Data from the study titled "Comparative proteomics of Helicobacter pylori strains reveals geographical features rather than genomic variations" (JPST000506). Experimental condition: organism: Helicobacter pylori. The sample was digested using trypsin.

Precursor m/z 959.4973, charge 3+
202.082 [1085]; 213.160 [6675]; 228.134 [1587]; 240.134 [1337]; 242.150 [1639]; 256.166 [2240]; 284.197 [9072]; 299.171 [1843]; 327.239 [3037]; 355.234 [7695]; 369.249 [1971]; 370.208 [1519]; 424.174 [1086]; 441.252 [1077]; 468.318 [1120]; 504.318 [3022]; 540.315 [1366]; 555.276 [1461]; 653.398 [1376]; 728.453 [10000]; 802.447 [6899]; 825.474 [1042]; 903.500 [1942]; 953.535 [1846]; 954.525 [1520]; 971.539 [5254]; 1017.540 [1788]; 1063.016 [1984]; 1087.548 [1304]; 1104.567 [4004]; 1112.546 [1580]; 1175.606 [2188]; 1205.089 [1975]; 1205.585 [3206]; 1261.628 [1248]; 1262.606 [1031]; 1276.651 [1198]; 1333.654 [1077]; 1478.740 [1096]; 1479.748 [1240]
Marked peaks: y6 at 728.453, y8 +QN(+0.98) at 971.539, y19^2+ at 1063.016, y20^2+ +V at 1112.546, y22^2+ +NA at 1205.089, y23^2+ +I at 1261.628, b2 +LV at 213.160, b3 +A at 284.197, b4 +A at 355.234, b5 +I at 468.318, b7 +NA at 653.398, y11-17 at 1333.654, a4 at 327.239, internal-IN at 228.134, internal-VAA at 242.150, internal-AAI at 256.166, internal-AIN at 299.171, internal-AAIN at 370.208, internal-GRLN at 441.252, y22^2+ isotope at 1205.585
Possible sequences:
#1 LVAAINAVTSETGVEAYTDQN(+0.98)GRLNLR - highly likely
Formula: C122H202N36O44
Monoisotopic mass: 2875.4676 Da
Error: +0.9 ppm
Backbone bonds with an ion: 8 of 26
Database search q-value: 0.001
Residues the ladder does not order: L1-V2, N6-A7, T9-D19, Q20-N21, G22-R27